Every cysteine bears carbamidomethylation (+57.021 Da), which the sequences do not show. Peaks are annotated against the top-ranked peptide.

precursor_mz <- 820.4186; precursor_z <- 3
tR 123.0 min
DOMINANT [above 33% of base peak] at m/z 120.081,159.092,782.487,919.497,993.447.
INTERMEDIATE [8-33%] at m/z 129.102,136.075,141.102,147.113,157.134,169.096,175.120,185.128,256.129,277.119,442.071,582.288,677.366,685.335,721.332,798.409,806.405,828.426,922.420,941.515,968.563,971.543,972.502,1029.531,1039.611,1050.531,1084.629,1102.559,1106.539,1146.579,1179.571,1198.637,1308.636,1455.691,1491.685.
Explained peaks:
159.092	imm(W)
175.120	y1
582.288	b11²⁺
677.366	y13²⁺
782.487	y7
922.420	b8
968.563	y8
993.447	b9
1039.611	y9
1106.539	b10
1491.685	b15
Possible peptides: {"Q(-nh3)IEGHTICALGDAAAWPVQGLIR": "35%"}
Precursor neutral mass: 2458.234 Da

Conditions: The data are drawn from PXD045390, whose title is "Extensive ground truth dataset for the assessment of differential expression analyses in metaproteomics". For digestion, trypsin was used. Measured on Orbitrap Exploris 480 (HCD).